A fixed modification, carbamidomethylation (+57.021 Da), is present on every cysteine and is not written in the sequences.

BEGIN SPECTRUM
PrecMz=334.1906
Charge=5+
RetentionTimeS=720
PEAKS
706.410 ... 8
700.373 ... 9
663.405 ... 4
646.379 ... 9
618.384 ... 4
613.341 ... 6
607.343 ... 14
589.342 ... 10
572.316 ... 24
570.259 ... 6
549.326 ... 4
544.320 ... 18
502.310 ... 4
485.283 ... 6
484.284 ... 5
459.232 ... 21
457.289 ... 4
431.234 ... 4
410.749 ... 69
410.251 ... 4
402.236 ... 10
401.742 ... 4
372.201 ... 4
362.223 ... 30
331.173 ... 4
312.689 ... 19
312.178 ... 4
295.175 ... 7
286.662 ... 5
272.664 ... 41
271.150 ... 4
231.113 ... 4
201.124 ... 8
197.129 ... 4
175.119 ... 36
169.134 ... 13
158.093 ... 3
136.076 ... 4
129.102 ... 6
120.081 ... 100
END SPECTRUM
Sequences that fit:
  SSRAGLQFPVGRVHR - 99%
Molecular formula: C72H119N27O19
Theoretical neutral mass: 1665.9176 Da
Share of listed intensity explained: 77%
Bonds covered: 9 of 14
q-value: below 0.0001
Neutral mass: 1665.917 Da
Order not shown by the fragments: S1-R3, A4-G5, G11-V13
Explained peaks: 120.081: immonium F; 158.093: y1-NH3; 169.134: internal-PV-CO; 175.119: y1; 197.129: internal-PV; 286.662: b6++; 312.178: y2; 312.689: y5++; 331.173: b3; 362.223: y6++; 372.201: internal-SRAG; 402.236: y7-NH3++; 410.251: internal-PVGR; 410.749: y7++; 431.234: a5; 459.232: b5; 484.284: y8++; 544.320: a6; 572.316: b6; 607.343: y5-NH3; 646.379: internal-PVGRVH; 700.373: b7; 706.410: y6-NH3

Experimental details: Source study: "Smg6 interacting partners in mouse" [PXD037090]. Taxon: Mus musculus. Sample details: material: chromatoid body from testis; genotype: control (Smg6 floxed, Ngn3-Cre negative); extract: DDX4 immunoprecipitation (chromatoid body isolation). Proteins were subjected to digestion with trypsin. Instrument: LTQ Orbitrap Elite, HCD.